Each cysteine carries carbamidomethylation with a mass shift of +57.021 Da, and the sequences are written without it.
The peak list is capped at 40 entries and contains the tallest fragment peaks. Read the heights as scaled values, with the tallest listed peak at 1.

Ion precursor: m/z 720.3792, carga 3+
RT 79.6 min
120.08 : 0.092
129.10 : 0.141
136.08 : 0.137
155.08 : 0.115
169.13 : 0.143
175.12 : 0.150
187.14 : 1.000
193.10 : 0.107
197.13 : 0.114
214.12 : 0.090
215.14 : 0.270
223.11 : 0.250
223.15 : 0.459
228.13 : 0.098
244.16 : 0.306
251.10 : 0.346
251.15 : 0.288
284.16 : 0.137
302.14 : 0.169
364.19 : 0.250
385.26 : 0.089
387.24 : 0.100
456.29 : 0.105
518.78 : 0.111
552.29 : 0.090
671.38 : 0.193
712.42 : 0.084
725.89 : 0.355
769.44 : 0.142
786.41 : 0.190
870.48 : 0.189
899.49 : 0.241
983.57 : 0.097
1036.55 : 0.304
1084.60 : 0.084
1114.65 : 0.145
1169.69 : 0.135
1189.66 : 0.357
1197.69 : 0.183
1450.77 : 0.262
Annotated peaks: 175.12 = y1 +R, 456.29 = y4 +PLA, 671.38 = y6 +SQ, 786.41 = y7 +D, 899.49 = y8 +L, 1036.55 = y9 +H, 518.78 = y9²⁺, 1450.77 = y13, 725.89 = y13²⁺, 215.14 = b2 +TL, 197.13 = b2-H2O, 284.16 = b3-H2O, 187.14 = a2, 155.08 = int PG, 223.11 = int SY-CO, 223.15 = int IH-CO, 251.10 = int SY, 251.15 = int IH, 364.19 = int LSY, 552.29 = int PGFIH, 120.08 = F immonium, 136.08 = Y immonium
Ranked matches:
1. TLSYLMPGFIHLDSQPLAR (high)
Mods: none
Elemental formula: C99H155N25O27S
Theoretical neutral mass: 2158.1245 Da
Precursor error: -4.0 ppm
Explained intensity: 67%
Cleavages seen: 8 of 18
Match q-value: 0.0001
From protein: RNA helicase (Ddx43, D3Z6P9)
Location: 291-309
Protein's organism: Mus musculus
Stretches of unproven order: T1-L2, S3-M6, P7-I10, S14-Q15, P16-A18

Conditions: This sample is of Mus musculus origin. Recorded for this sample: material: male germ cells; fraction: fraction 5. Enzyme used for proteolysis: trypsin. MS2 spectra: HCD, acquired on Q Exactive HF.